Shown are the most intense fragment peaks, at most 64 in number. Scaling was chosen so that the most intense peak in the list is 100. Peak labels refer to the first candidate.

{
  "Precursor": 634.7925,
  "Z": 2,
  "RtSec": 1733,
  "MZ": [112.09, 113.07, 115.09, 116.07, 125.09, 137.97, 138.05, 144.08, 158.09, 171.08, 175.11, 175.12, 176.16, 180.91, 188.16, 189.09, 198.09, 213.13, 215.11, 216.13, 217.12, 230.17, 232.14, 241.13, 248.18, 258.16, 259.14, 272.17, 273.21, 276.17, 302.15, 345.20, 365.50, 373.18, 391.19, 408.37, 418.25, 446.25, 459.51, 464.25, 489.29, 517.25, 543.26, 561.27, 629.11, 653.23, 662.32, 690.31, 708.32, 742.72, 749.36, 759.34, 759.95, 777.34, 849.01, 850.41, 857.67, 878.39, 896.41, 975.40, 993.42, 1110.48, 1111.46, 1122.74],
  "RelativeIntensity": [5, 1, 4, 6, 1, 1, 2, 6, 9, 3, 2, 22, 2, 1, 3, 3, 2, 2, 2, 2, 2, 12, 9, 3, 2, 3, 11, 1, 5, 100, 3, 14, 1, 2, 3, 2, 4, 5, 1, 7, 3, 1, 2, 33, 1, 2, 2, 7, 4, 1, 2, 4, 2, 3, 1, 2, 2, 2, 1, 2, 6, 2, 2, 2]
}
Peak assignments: y1 +R 175.12 | y2 +T 276.17 | y3 +N[+0.9840] 391.19 | y6 +EST 708.32 | b1 +[+229.1629]-D 345.20 | b2 +T 446.25 | b3 +N[+0.9840] 561.27 | b4 +E 690.31 | b5 +S 777.34 | b6 +T 878.39 | b7 +N[+0.9840] 993.42 | y1-17 158.09 | y2-18 258.16 | y2-17 259.14 | y3-18 373.18 | b3-18 543.26 | b5-18 759.34 | b7-18 975.40 | a2 418.25 | a4 662.32 | a5 749.36 | internal ST-18 171.08 | internal ST 189.09 | Imm-R-17 112.09 | intact tag 230.17
Proposed sequence: [+229.1629]-DTN[+0.9840]ESTN[+0.9840]TR
Certainty: firm
Elemental formula: C46[13C]4H82N13[15N]O24 | Mass error: -2.1 ppm | Share of listed intensity explained: 73% | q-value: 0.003 | Protein's organism: Homo sapiens | Order not fixed by the main ion series: none

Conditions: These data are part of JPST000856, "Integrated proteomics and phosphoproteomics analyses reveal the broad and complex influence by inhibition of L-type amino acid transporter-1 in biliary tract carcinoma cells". The sample was prepared from Homo sapiens. Experimental condition: strain: KKU-100; material: biliary tract cancer cells; extract: whole proteome. Peptides were generated by digestion with trypsin. Measurements were performed with Q Exactive as the instrument.